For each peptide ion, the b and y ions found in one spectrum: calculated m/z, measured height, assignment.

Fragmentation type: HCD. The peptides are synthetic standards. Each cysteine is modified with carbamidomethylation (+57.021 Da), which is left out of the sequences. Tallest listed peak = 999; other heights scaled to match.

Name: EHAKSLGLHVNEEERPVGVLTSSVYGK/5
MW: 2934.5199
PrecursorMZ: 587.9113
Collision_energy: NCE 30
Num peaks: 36
147.113 126 y(1)+
204.134 321 y(2)+
267.109 287 b(2)+
320.669 46 y(6)++
338.146 115 b(3)+
367.198 655 y(3)+
371.193 57 y(7)++
418.735 11 b(8)++
466.266 253 y(4)+
487.264 184 b(9)++
536.799 103 b(10)++
553.298 482 y(5)+
555.314 23 y(11)++
577.292 115 b(15)+++
640.330 827 y(6)+
642.666 34 b(17)+++
658.341 57 b(12)++
661.673 620 b(18)+++
666.357 11 b(6)+
694.696 999 b(19)+++
722.863 34 b(13)++
723.378 92 b(7)+
732.390 241 b(20)+++
741.378 666 y(7)+
746.412 69 y(14)++
757.397 57 y(21)+++
766.073 23 b(21)+++
810.933 46 y(15)++
824.103 23 y(23)+++
836.462 69 b(8)+
854.462 80 y(8)+
865.434 23 b(15)++
875.455 57 y(16)++
932.476 80 y(17)++
992.006 126 b(18)++
1041.540 115 b(19)++

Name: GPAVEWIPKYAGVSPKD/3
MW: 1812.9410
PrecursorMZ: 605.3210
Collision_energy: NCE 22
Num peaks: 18
155.081 375 b(2)+
226.119 437 b(3)+
325.187 312 b(4)+
359.193 125 y(3)+
446.225 62 y(4)+
454.230 125 b(5)+
531.285 437 y(10)++
587.827 187 y(11)++
602.314 187 y(6)+
606.824 62 b(11)++
640.309 62 b(6)+
680.867 437 y(12)++
745.388 999 y(13)++
753.393 125 b(7)+
794.922 687 y(14)++
830.441 874 y(15)++
836.415 62 y(8)+
1061.563 125 y(10)+

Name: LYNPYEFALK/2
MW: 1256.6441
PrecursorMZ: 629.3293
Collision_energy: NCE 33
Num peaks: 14
147.113 100 y(1)+
260.197 70 y(2)+
277.155 450 b(2)+
331.234 110 y(3)+
391.198 80 b(3)+
434.234 290 y(7)++
478.302 280 y(4)+
491.256 20 y(8)++
607.345 210 y(5)+
770.408 170 y(6)+
867.461 999 y(7)+
981.504 519 y(8)+
998.462 10 b(8)+
1144.567 80 y(9)+

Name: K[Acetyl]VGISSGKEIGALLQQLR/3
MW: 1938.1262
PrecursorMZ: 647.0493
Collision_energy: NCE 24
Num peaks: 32
175.119 180 y(1)+
272.664 60 y(4)++
288.203 140 y(2)+
329.206 130 y(5)++
385.748 160 y(6)++
400.237 50 b(8)++
416.262 230 y(3)+
421.266 40 y(7)++
449.777 140 y(8)++
464.759 340 b(9)++
506.319 160 y(9)++
521.301 170 b(10)++
544.320 809 y(4)+
549.811 270 b(11)++
585.330 599 b(12)++
641.872 450 b(13)++
657.404 929 y(5)+
698.414 110 b(14)++
762.443 50 b(15)++
770.488 500 y(6)+
799.467 200 b(8)+
826.473 140 b(16)++
841.525 250 y(7)+
883.015 130 b(17)++
898.547 999 y(8)+
928.510 529 b(9)+
1011.631 150 y(9)+
1041.594 280 b(10)+
1098.615 60 b(11)+
1169.652 350 b(12)+
1282.737 160 b(13)+
1395.821 40 b(14)+